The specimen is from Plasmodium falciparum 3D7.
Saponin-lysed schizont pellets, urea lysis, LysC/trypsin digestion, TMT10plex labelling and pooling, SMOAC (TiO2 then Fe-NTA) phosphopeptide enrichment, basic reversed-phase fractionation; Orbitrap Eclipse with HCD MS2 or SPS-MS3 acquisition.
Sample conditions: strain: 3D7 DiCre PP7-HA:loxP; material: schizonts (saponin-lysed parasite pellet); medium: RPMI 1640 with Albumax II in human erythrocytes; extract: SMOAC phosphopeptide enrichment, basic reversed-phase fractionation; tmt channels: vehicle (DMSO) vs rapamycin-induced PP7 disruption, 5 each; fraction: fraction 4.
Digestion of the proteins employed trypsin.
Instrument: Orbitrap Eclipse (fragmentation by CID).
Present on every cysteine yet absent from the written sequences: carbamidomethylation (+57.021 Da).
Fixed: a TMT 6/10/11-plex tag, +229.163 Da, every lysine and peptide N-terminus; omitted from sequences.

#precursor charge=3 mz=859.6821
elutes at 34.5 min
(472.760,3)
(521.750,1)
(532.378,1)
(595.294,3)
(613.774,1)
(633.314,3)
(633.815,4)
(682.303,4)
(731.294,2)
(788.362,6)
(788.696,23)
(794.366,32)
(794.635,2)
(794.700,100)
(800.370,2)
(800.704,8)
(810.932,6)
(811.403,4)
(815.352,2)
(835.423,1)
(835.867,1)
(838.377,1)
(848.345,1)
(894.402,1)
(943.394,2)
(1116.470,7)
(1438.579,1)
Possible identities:
#1 SYDNEYDHS(+79.97)DNS(+79.97)NDRK - 0.90
PTMs: phosphorylation on S9 and phosphorylation on S12
Formula: C94[13C]8H153N27[15N]2O45P2
Calculated mass: 2576.0260 Da
Error: -0.6 ppm
Share of listed intensity explained: 11%
Cleavages seen: 5 of 15
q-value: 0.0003
Source protein: PUB domain-containing protein, putative (PF3D7_0813500, Q8IAX1)
Position in protein: 480-495
Observed mass: 2576.024 Da
Order not fixed by the main ion series: S1-D3, N4-E5, Y6-D7, H8-D10, N11-D14, R15-K16
Peak labels:
1116.470 → b7
682.303 → y9-H3PO4++
595.294 → b3
472.760 → y6-H3PO4++
731.294 → y9++
521.750 → y6++
532.378 → y2
613.774 → y8-H3PO4++
838.377 → b5